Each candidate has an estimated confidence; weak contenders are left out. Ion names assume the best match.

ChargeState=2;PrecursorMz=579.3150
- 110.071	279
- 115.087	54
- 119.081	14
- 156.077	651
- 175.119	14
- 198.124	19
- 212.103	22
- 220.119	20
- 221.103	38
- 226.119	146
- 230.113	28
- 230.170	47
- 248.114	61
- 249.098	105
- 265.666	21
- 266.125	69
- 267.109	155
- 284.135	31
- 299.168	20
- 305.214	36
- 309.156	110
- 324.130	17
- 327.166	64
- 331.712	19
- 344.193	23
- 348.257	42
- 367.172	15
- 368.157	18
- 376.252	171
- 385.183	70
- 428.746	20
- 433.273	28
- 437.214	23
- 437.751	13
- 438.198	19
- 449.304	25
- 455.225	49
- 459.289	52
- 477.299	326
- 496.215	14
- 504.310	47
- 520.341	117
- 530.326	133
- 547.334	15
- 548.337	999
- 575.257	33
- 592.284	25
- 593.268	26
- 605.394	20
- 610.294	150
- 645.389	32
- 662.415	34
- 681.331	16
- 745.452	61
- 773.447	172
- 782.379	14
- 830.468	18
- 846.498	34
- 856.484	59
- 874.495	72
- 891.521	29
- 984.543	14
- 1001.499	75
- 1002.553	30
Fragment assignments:
ion	m/z
y_1	156.077
y_2	284.135
y_3	385.183
y_5	610.294
y_6	681.331
y_7	782.379
b_1	376.252
b_2	477.299
b_3	548.337
b_4	645.389
b_5	773.447
b_6	874.495
b_7	1002.553
y_2-18	266.125
y_2-17	267.109
y_3-18	367.172
y_3-17	368.157
y_4-17	496.215
y_5-18	592.284
y_5-17	593.268
b_2-18	459.289
b_3-18	530.326
b_6-18	856.484
b_7-18	984.543
a_1	348.257
a_2	449.304
a_3	520.341
a_5	745.452
a_6	846.498
int. PQ-28	198.124
int. QT-18	212.103
int. PQ	226.119
int. QT	230.113
int. PQT-18	309.156
int. PQT	327.166
int. PQTQ	455.225
imm. H	110.071
whole tag	305.214
Shortlist:
1. [TMTpro]-ATAPQTQH | 0.99
Modified residues: a TMTpro tag on the N-terminus
Formula: C43[13C]7H81N13[15N]2O16
Mass error: -0.6 ppm
Matched intensity: 84%
Backbone bonds with an ion: 7 of 7
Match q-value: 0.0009
Protein match: Elongation factor 1-delta (Eef1d, P57776)
Position in protein: 124-131
Taxon: Mus musculus
Measured neutral mass: 1156.615 Da
Cleavage: one end was not made by the enzyme
Stretches of unproven order: none

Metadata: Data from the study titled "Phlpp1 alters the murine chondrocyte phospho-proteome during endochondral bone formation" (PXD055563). Material from Mus musculus was analysed. The sample: material: chondrocytes; extract: total protein (unenriched); fraction: 06. The peptides come from proteins digested with trypsin. What were the spectra measured on? Orbitrap Fusion Lumos.